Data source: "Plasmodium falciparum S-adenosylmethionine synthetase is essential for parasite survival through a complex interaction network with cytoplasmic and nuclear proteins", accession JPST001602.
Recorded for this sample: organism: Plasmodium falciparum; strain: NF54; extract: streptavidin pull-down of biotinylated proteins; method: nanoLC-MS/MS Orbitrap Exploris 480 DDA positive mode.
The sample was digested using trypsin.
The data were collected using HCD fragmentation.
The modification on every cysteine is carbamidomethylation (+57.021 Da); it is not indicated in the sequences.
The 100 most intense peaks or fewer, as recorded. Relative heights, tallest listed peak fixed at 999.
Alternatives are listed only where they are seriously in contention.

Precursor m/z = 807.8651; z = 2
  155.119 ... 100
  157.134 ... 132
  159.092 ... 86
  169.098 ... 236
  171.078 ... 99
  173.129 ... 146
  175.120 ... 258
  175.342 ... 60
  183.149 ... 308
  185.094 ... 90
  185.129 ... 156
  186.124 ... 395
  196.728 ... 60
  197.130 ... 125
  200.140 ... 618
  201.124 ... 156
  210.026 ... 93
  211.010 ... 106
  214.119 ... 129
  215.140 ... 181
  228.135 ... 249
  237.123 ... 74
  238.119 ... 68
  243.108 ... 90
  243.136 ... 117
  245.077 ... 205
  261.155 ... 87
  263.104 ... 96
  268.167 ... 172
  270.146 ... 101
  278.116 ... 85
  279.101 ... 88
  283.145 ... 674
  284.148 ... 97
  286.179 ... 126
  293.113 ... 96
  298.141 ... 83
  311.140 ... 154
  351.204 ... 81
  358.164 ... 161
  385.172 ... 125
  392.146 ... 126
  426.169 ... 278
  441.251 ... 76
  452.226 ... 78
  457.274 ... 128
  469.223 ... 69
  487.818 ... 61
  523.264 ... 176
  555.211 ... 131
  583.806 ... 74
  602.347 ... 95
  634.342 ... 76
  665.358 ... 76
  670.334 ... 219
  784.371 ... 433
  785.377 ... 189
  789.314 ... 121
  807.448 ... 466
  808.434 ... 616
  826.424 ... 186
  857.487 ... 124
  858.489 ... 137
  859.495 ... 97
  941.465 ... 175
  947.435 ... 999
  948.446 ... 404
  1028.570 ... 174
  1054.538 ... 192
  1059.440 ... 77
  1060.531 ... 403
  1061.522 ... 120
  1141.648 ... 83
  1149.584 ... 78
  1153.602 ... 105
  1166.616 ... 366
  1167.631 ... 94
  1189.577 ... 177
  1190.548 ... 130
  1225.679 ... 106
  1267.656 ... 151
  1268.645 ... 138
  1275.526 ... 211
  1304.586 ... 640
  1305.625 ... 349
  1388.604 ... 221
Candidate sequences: {"YFDELYNFANYR": 0.99}
Mods: none
Calculated monoisotopic mass: 1613.7151 Da
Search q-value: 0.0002
Measured neutral mass: 1613.716 Da
Stretches of unproven order: Y1-F2, N10-Y11
Interpreted peaks: 947.435 [y7] | 283.145 [a2] | 1304.586 [y10] | 784.371 [y6] | 948.446 [y7 M+1] | 1060.531 [y8] | 426.169 [b3] | 175.120 [y1] | 670.334 [y5] | 785.377 [y6 M+1] | 1189.577 [y9] | 523.264 [y4] | 358.164 [DEL internal] | 311.140 [b2] | 555.211 [b4] | 392.146 [FDE internal] | 284.148 [a2 M+1] | 452.226 [y3]